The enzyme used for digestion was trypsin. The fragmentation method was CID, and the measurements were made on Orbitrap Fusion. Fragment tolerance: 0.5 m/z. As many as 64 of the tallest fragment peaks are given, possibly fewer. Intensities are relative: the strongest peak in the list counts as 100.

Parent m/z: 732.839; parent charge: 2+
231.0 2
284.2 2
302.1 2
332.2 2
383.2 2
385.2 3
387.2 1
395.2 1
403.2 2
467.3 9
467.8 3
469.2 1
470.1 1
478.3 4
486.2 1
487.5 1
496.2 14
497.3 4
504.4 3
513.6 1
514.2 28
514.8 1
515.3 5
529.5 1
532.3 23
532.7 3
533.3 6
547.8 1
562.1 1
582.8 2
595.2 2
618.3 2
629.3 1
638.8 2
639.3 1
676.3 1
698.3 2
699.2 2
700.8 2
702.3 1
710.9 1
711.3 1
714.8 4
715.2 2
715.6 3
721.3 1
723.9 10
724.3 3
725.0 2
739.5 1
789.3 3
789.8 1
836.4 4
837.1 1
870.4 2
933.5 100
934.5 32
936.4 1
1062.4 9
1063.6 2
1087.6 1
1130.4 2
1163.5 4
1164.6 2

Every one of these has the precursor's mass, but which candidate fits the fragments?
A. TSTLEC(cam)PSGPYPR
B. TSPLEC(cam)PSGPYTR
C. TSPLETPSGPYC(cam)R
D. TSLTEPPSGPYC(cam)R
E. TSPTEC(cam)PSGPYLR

D, sequence TSLTEPPSGPYC(cam)R. Match counts for b and y ions: 9 for A, 3 for B, 9 for C, 15 for D and 5 for E.

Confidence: near certain, 99%
Ions assigned: y7 836.4, y8 933.5, y8^2 467.3, y9 1062.4, y10 1163.5, y11^2 638.8, b5 532.3, b3-H2O 284.2, b4-H2O 385.2, b5-H2O 514.2, a5 504.4, prec-H2O^2 723.9, y8+i 934.5, y10+i 1164.6